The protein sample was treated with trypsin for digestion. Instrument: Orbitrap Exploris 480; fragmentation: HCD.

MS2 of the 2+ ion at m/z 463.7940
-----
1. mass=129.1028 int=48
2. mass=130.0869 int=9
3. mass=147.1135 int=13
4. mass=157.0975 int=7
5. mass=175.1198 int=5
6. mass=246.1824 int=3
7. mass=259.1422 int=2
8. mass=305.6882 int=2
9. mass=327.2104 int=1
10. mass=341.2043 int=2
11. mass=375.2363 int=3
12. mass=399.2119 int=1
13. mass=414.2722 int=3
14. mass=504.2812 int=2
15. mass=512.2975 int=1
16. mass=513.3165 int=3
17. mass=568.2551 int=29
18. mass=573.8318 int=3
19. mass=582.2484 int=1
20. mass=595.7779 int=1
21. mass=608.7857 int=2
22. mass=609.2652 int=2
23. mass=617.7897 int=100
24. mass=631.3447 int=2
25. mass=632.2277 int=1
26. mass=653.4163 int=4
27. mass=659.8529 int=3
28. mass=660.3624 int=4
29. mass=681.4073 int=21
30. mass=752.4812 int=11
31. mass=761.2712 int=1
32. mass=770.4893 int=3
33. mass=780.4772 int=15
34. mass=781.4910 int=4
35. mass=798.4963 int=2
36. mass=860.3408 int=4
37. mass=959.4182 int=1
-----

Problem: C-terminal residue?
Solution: Lysine (K).

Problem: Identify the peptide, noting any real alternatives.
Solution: GVTRVPAVK
P(correct): 99%
Runners-up: none close

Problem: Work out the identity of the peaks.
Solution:
147.1135	y1+
246.1824	y2+
414.2722	y4+
770.4893	y7+
157.0975	b2+
513.3165	b5+
305.6882	b6++
681.4073	b7+
341.2043	b7++
780.4772	b8+
130.0869	y1-NH3+
752.4812	y7-H2O+
129.1028	a2+
653.4163	a7+